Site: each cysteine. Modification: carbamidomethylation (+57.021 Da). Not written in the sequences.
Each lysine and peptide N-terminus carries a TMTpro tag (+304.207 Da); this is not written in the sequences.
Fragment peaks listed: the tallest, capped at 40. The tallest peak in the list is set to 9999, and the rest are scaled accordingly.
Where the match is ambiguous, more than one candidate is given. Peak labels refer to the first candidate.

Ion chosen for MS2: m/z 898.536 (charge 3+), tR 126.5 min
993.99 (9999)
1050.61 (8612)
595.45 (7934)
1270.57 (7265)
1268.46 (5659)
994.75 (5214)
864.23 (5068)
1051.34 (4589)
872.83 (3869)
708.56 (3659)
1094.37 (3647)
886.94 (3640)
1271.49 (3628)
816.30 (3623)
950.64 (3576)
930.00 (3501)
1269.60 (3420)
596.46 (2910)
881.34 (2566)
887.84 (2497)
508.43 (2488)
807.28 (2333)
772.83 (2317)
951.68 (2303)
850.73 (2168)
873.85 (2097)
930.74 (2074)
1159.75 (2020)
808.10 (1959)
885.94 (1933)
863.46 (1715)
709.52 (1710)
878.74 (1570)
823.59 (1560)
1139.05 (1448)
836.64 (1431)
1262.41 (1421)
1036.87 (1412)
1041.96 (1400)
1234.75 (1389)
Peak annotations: 508.43 is y2 +GK, 595.45 is y3 +S, 708.56 is y4 +I, 836.64 is y5 +Q, 950.64 is y6 +N, 1139.05 is y16(2+), 850.73 is b2 +LK, 772.83 is b9(2+), 816.30 is b10(2+) +S, 872.83 is b11(2+) +I, 930.00 is b12(2+) +N, 993.99 is b13(2+) +Q, 1234.75 is y9-NH3, 930.74 is b3-NH3, 807.28 is b10-H2O(2+), 596.46 is y3 13C, 709.52 is y4 13C, 951.68 is y6 13C
Call: LKPFFGGSTSINQISGK - 99%
Mods: only the fixed ones | Intensity explained: 45% | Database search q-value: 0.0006 | From protein: Oxysterol-binding protein-related protein 5 (OSBPL5, Q9H0X9) | Position in protein: 572-588

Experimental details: The sample is from Homo sapiens. The sample: strain: HEK293A; material: cells; extract: streptavidin pulldown of biotinylated proteins; multiplexed conditions: Galphaq(Q209L)-TurboID, Galphaq(wild type)-TurboID, TurboID-CaaX control. Protease: trypsin. Instrument used: Orbitrap Fusion. Fragmentation used: CID. The fragment scans are low resolution (about ±0.5 m/z).